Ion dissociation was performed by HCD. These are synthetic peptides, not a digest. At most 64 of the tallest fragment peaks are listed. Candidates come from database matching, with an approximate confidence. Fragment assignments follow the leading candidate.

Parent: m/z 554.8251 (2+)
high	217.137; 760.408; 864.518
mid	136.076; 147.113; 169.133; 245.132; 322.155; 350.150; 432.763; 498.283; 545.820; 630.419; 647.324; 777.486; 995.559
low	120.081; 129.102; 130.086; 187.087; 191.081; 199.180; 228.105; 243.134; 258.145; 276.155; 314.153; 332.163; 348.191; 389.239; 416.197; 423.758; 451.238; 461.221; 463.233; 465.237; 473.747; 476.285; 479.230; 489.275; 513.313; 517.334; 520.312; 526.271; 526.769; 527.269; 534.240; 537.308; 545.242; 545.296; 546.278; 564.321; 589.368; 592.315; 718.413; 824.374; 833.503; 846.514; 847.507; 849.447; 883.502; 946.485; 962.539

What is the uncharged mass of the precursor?
The m/z less the proton mass (1.00728), all multiplied by 2, is 1107.636 Da.

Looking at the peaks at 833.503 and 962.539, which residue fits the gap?
A residue mass of 129.043, that of glutamate (E), matches the observed gap of 129.036.

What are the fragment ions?
864.518 -> y7 | 217.137 -> a2 | 432.763 -> y7^2 | 498.283 -> y8^2 | 245.132 -> b2 | 545.820 -> precursor-H2O^2 | 995.559 -> y8 | 777.486 -> y6 | 147.113 -> y1 | 630.419 -> y5 | 962.539 -> b8 | 332.163 -> b3 | 517.334 -> y4 | 129.102 -> y1-H2O | 389.239 -> y3 | 276.155 -> y2 | 423.758 -> y7-H2O^2 | 846.514 -> y7-H2O | 833.503 -> b7 | 120.081 -> F immonium | 258.145 -> y2-H2O | 479.230 -> b4 | 489.275 -> y8-H2O^2 | 130.086 -> y1-NH3 | 461.221 -> b4-H2O | 451.238 -> a4 | 348.191 -> SFL internal | 314.153 -> b3-H2O | 243.134 -> LE internal | 592.315 -> b5 | 564.321 -> a5 | 476.285 -> SFLK internal

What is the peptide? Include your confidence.
  LMSFLKLEK, 0.99

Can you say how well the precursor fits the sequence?
The m/z calculates to 554.8254, so the error is -0.5 ppm.